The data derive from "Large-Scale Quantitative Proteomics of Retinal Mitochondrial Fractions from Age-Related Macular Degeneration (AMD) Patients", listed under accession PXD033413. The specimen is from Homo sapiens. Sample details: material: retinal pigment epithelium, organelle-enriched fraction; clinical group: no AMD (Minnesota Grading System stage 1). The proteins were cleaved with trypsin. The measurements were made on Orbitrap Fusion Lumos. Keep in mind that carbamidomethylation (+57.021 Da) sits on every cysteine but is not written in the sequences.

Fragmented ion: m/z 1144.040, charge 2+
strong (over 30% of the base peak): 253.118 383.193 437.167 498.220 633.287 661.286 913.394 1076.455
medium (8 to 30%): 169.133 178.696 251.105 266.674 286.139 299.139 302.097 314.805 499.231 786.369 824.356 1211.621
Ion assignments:
mz,ion
253.118,y(2) +YA
913.394,y(8)
1076.455,y(9) +Y
286.139,b(3) +GVE
786.369,b(8)
1211.621,b(12)
302.097,GED internal
383.193,PVGE internal
498.220,PVGED internal
661.286,PVGEDY internal
ID: GVEVTDNALVNVYPVGEDYYA - 90%
Monoisotopic mass: 2286.0692 Da; Explained intensity: 65%; Cleavages seen: 5 of 20; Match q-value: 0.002; From protein: Retinoid isomerohydrolase (RPE65, Q16518); Protein positions: 125-145; Species: Homo sapiens; Residues the ladder does not order: G1-E3, V4-A8, L9-V12, P14-Y19, Y20-A21